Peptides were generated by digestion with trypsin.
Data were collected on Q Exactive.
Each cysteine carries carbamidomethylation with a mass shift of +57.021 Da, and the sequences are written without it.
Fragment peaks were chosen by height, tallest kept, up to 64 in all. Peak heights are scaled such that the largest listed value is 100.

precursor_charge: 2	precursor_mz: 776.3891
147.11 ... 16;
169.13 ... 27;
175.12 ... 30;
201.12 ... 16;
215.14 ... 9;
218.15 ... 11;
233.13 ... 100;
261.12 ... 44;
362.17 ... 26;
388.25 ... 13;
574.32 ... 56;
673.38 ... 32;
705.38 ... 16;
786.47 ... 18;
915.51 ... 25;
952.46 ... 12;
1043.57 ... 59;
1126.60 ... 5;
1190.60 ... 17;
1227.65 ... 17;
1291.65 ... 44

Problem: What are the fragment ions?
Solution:
147.11: y1
218.15: y2
388.25: y4
574.32: y6
673.38: y7
786.47: y8
915.51: y9
1043.57: y11
1190.60: y12
1291.65: y13
261.12: b2
362.17: b3
201.12: y2-NH3
1126.60: y12-CH4SO
1227.65: y13-CH4SO
233.13: a2
215.14: int IT

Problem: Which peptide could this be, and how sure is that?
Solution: M[+15.9949]ITM[+15.9949]GAEIVGEGLAK (prob. 0.99)

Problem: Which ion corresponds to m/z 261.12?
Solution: You are looking at b2 at m/z 261.12, which corresponds to the first 2 residues (MI), charge 1+.

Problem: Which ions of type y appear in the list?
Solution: y1, y2, y4, y6, y7, y8, y9, y11, y12 and y13.

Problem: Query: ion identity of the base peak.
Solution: mz=233.13; ion=a2; description=the first 2 residues (MI), charge 1+, minus CO